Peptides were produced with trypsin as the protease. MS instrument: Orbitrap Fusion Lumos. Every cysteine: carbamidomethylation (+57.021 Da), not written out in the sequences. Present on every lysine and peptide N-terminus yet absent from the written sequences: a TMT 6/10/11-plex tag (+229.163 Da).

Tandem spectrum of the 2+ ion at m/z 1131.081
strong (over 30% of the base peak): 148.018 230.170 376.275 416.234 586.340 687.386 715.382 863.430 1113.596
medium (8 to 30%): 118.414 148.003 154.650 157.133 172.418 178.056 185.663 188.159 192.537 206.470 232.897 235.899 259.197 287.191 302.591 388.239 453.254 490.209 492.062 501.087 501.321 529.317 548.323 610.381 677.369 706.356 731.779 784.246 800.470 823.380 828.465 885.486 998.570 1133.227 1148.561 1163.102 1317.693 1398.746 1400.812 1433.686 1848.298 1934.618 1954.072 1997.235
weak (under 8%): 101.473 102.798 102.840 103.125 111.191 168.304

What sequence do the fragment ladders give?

The precursor is at m/z 1131.081, its charge is 2+, and its neutral mass is 2260.147 Da.

Start at 19.018 (water plus a proton) and follow the y series from the C-terminus:
y1 376.275: +357.257 = K(+229.16)
y3 548.323: +172.048 = a gap that fits D + G (order open)
y4 677.369: +129.046 = E
y? 863.430: +186.061 = a gap that fits W, or A + D, or E + G (order open)
y? 1148.561: +285.131 = a gap that fits E + R, or V + W (order open)
y? 1433.686: +285.125 = a gap that fits E + R (order open)
Subtracting the last y ion from MH+: 827.47 = an unresolved gap

b series from the N-terminal end, starting value H+ (1.007):
b1 287.191: +286.184 = G with the terminal +229.16
b2 416.234: +129.043 = E
b3 529.317: +113.083 = L/I
b4 586.340: +57.023 = G
b5 715.382: +129.042 = E
b6 828.465: +113.083 = L/I
b7 885.486: +57.021 = G
b8 998.570: +113.084 = L/I
b9 1113.596: +115.026 = D

The steps fix GELGELGLD{285.131}{186.061}E{172.048}K, where a mass stands for residues that they leave open. Mass does not tell L from I, so L stands for either.

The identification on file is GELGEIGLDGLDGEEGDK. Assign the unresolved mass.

Gap 285.131 -> GLD (285.132)
Gap 186.061 -> GE (186.064)
Gap 172.048 -> GD (172.048)
Total: 2260.148 Da calculated, 2260.147 Da from the precursor.

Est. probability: 0.99
Assigned peaks:
* 230.170 = tag ion
* 376.275 = y1+
* 715.382 = b5+
* 416.234 = b2+
* 863.430 = y6+
* 687.386 = a5+
* 1113.596 = b9+
* 586.340 = b4+
* 885.486 = b7+
* 388.239 = a2+
* 548.323 = y3+
* 1148.561 = y9+
* 529.317 = b3+
* 677.369 = y4+
* 828.465 = b6+
* 287.191 = b1+
* 800.470 = a6+
* 501.321 = a3+
* 1433.686 = y12+
* 998.570 = b8+
* 259.197 = a1+